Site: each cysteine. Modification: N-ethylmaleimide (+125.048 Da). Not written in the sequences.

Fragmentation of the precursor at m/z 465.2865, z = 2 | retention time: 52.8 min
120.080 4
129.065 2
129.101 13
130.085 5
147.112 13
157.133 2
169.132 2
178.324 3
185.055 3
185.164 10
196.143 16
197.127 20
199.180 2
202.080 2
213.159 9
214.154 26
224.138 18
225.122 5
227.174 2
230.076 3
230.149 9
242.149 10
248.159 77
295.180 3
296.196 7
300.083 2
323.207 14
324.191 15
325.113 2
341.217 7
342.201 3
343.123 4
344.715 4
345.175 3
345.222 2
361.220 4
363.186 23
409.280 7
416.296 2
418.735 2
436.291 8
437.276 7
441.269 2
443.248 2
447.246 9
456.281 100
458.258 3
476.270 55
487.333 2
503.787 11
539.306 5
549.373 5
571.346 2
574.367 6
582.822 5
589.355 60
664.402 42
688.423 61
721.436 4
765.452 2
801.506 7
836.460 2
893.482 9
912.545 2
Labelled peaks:
m/z 147.11: y1 +K
m/z 248.16: y2 +T
m/z 363.19: y3 +D
m/z 476.27: y4 +L
m/z 589.36: y5 +I
m/z 295.18: y5²⁺
m/z 688.42: y6 +V
m/z 344.72: y6²⁺
m/z 801.51: y7 +L
m/z 242.15: b2 +QL
m/z 341.22: b3 +V
m/z 129.10: y1-H2O
m/z 130.09: y1-NH3
m/z 230.15: y2-H2O
m/z 345.18: y3-H2O
m/z 458.26: y4-H2O
m/z 571.35: y5-H2O
m/z 224.14: b2-H2O
m/z 225.12: b2-NH3
m/z 323.21: b3-H2O
m/z 324.19: b3-NH3
m/z 436.29: b4-H2O
m/z 437.28: b4-NH3
m/z 549.37: b5-H2O
m/z 664.40: b6-H2O
m/z 765.45: b7-H2O
m/z 214.15: a2
m/z 456.28: p-H2O²⁺
m/z 185.16: internal LV-CO
m/z 199.18: internal IL-CO
m/z 213.16: internal LV
m/z 227.17: internal IL
m/z 342.20: internal ILD
m/z 441.27: internal VILD
m/z 443.25: internal ILDT
Top candidate: QLVILDTK (prob. 0.99)
Mods: none
Chemical formula: C42H76N10O13
Calculated monoisotopic mass: 928.5593 Da
Mass error: -1.0 ppm
Share of listed intensity explained: 81%
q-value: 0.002

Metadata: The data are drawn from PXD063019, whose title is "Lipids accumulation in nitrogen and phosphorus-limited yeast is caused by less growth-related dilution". Species in the dataset: Yarrowia lipolytica and Rhodotorula toruloides. The digest was prepared with trypsin. Fragmentation was carried out by HCD.